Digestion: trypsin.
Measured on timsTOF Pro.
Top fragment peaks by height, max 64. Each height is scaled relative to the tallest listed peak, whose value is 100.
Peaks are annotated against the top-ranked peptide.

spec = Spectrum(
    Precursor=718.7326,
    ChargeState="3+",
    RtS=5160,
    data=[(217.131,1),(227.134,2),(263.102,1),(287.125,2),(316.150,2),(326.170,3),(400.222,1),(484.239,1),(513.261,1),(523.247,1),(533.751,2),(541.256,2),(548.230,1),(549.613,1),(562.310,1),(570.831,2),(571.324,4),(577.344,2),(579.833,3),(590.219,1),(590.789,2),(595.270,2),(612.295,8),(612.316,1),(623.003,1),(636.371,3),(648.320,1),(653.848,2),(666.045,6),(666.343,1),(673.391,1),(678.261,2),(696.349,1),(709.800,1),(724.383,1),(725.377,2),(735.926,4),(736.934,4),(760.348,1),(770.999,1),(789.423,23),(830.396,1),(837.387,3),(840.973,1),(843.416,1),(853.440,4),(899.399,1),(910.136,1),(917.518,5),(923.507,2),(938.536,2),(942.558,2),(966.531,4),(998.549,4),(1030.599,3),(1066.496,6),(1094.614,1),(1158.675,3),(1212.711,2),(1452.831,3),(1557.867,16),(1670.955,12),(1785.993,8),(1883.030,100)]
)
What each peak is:
| m/z | ion |
|---|---|
| 577.344 | y5 |
| 789.423 | y7 |
| 917.518 | y8 |
| 1030.599 | y9 |
| 1158.675 | y10 |
| 579.833 | y10^2 |
| 636.371 | y11^2 |
| 735.926 | y13^2 |
| 1557.867 | y14 |
| 1670.955 | y15 |
| 1785.993 | y16 |
| 1883.030 | y17 |
| 998.549 | y18^2 |
| 666.045 | y18^3 |
| 484.239 | b5 |
| 570.831 | y10-18^2 |
| 571.324 | y10-17^2 |
| 1452.831 | y13-18 |
| 666.343 | b7-18 |
| 263.102 | DF internal |
| 316.150 | DLS internal |
| 326.170 | LPD internal |
| 612.295 | PDLSQA internal |
Likeliest peptide: SALPDLSQAIQLKPDFLAAR
Confidence: high, 99%
Mods: none; Elemental formula: C97H160N26O29; Theoretical neutral mass: 2153.1845 Da; Share of listed intensity explained: 74%; Backbone bonds with an ion: 12 of 19; Neutral mass: 2153.176 Da; Stretches of unproven order: S1-A2, Q8-A9, P14-D15, F16-R20